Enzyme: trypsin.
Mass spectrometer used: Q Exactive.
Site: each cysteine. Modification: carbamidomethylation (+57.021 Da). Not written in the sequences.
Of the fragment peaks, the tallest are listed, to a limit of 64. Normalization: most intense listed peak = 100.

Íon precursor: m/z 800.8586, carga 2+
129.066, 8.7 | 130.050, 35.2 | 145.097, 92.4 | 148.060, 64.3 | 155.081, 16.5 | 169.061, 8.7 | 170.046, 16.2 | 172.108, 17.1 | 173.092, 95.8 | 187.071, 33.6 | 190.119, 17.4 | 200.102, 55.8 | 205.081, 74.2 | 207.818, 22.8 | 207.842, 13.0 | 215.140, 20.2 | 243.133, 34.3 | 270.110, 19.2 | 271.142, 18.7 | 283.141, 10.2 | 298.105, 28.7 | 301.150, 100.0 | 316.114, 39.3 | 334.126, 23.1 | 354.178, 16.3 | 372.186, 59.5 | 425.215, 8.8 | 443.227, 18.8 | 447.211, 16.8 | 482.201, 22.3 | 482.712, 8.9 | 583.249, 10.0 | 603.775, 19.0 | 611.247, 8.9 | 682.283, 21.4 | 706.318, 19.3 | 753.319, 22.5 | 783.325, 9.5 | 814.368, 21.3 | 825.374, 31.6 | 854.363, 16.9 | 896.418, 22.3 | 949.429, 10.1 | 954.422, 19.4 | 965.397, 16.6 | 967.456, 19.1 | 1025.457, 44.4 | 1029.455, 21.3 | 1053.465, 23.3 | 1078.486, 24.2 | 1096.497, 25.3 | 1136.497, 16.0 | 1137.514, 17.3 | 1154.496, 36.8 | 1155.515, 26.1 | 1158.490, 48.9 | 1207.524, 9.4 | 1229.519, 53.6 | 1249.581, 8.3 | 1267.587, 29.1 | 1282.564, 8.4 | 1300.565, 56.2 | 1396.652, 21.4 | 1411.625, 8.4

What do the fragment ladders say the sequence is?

The 2+ precursor at m/z 800.8586 corresponds to a neutral mass of 1599.703 Da.

y-ion series, C-terminus onward, starting at 19.018 (water plus a proton):
y1 148.060: +129.042 = E
y2 205.081: +57.021 = G
y3 334.126: +129.045 = E
y4 447.211: +113.085 = L/I
y? 814.368: +367.157 = an open gap
y? 1029.455: +215.087 = a mass that would fit N + T, or Q + S
y? 1158.490: +129.035 = E
y? 1229.519: +71.029 = A
y? 1300.565: +71.046 = A
Intact peptide (MH+) less the final y ion: 300.14 = an open gap

The b series is read from the N-terminus and starts from a proton (1.007):
b2 173.092: +172.085 = a mass that would fit A + T
b3 301.150: +128.058 = Q
b4 372.186: +71.036 = A
b5 443.227: +71.041 = A
b? 1053.465: +610.238 = an open gap
b? 1154.496: +101.031 = T
b? 1267.587: +113.091 = L/I
(MH+ - H2O) less the final b ion: 315.11 = a mass that would fit E + W

Given the precursor mass, the b ion at 1053.465 and the y ion at 814.368 break bonds that are 266.12 apart: a mass that would fit E + H

From these steps alone: <172.085>QAAE<215.087><266.12>TLEGE. L = Leu or Ile.

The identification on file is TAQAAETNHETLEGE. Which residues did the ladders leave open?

172.085: TA, 172.085 by calculation
215.087: TN, 215.091 by calculation
266.12: HE, 266.102 by calculation
Peptide mass: 1599.701 Da (calculated).

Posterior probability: 0.99
Matched peaks:
mz,ion
130.050,y1-H2O
145.097,a2
148.060,y1
155.081,b2-H2O
172.108,int AQ-CO
173.092,b2
187.071,y2-H2O
200.102,int AQ
205.081,y2
215.140,int TL
243.133,int LE
271.142,int AQA
283.141,b3-H2O
301.150,b3
316.114,y3-H2O
334.126,y3
354.178,b4-H2O
372.186,b4
425.215,b5-H2O
443.227,b5
447.211,y4
482.201,int ETNH
814.368,y7
1029.455,y9
1053.465,b10
1136.497,b11-H2O
1154.496,b11
1158.490,y10
1229.519,y11
1249.581,b12-H2O
1267.587,b12
1282.564,y12-H2O
1300.565,y12
1396.652,b13
1411.625,y13-NH3